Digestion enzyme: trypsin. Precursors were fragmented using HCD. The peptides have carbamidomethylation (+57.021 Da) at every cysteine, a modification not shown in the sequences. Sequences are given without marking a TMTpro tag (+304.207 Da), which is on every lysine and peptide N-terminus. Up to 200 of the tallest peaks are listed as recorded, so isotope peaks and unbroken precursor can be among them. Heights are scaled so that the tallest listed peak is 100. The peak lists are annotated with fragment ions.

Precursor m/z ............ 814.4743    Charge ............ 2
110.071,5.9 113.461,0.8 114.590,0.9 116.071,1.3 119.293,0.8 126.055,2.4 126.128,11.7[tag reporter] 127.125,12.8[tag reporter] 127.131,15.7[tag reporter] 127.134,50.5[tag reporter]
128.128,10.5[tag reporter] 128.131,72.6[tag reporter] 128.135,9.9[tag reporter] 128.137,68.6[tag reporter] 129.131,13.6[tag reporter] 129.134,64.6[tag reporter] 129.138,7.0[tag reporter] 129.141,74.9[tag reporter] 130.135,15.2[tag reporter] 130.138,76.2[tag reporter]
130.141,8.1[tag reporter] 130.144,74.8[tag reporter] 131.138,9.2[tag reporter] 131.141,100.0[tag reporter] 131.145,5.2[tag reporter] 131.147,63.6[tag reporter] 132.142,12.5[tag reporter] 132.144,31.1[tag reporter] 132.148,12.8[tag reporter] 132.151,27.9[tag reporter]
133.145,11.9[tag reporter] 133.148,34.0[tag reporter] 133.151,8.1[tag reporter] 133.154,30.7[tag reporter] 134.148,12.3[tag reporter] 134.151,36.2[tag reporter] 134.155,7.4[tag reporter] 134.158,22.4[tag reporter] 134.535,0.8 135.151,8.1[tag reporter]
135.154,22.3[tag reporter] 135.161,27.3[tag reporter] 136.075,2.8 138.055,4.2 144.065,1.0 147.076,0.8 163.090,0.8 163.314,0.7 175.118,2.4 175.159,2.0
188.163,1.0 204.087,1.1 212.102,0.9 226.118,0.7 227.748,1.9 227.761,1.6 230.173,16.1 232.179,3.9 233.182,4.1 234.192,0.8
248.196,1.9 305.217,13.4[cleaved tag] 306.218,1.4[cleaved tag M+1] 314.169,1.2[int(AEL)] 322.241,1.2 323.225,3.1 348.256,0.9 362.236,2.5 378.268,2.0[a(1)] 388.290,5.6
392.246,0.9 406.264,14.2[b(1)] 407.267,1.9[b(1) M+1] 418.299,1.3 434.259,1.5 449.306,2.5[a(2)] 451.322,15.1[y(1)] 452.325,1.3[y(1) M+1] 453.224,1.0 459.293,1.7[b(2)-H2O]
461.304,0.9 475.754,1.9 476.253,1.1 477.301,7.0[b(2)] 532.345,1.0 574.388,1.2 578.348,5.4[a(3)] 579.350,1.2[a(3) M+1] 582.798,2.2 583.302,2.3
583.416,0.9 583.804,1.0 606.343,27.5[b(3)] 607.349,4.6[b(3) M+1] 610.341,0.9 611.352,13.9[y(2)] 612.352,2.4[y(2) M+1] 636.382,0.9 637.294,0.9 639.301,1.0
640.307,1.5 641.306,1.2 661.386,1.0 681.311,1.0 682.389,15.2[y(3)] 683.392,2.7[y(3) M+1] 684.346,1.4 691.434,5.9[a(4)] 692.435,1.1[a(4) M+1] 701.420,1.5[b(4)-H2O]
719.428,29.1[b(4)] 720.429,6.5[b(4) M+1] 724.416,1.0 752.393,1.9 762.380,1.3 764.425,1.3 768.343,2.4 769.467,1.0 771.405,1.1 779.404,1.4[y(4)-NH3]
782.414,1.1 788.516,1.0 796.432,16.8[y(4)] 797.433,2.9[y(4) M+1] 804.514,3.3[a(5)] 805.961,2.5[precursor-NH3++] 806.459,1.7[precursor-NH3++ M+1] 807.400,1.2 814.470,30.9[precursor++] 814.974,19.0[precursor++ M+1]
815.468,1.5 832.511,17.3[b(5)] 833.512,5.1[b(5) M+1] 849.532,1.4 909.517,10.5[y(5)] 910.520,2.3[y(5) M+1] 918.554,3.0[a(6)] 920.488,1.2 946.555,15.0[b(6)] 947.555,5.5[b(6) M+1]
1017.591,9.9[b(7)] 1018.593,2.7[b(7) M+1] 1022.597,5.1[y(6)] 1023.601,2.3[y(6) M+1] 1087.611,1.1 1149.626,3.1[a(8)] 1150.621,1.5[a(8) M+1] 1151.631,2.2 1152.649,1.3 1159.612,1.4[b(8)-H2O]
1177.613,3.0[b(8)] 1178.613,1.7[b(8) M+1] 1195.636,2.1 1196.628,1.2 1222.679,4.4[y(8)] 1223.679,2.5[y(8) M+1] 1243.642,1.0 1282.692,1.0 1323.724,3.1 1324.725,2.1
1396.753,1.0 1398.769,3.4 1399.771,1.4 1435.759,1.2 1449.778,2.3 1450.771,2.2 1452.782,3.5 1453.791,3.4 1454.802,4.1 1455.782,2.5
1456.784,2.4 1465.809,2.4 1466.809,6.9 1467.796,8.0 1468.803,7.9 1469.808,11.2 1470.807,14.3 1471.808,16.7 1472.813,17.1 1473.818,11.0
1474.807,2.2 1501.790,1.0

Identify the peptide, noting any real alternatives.
#1 TAELLNACK - 99%

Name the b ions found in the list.
b1, b2, b3, b4, b5, b6, b7 and b8.

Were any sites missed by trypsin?
Zero missed sites.

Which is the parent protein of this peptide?
Aspartate--tRNA ligase, mitochondrial (DARS2, Q6PI48), residues 145 to 153.

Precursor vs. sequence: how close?
Calc. m/z 814.4703, error +4.9 ppm.